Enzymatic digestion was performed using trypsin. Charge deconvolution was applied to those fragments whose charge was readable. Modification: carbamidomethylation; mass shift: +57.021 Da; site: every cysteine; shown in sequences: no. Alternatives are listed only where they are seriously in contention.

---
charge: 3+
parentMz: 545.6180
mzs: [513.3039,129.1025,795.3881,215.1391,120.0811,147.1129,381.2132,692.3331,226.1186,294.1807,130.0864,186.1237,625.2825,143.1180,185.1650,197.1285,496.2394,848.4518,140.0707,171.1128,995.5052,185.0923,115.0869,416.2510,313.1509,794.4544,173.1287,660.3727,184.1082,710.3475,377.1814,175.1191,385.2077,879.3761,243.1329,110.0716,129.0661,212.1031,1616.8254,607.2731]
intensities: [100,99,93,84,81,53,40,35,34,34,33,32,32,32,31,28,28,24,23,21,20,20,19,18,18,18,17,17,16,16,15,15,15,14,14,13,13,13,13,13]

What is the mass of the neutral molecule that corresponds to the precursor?
(m/z − 1.00728) × 3 = 1633.832 Da.

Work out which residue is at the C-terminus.
Residue: lysine (K).

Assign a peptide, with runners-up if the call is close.
QTGKPQSIGLEDSFK - very strong

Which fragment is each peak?
129.1025 (y1-H2O) | 795.3881 (y7) | 120.0811 (Imm-F) | 147.1129 (y1) | 381.2132 (y3) | 294.1807 (y2) | 130.0864 (y1-NH3) | 625.2825 (y5) | 496.2394 (y4) | 995.5052 (y9) | 313.1509 (int PQS) | 710.3475 (b7-NH3) | 212.1031 (b2-H2O) | 607.2731 (y5-H2O)

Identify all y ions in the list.
y1, y2, y3, y4, y5, y7 and y9.

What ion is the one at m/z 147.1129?
m/z 147.1129: y1, the last residue (K), charge 1+.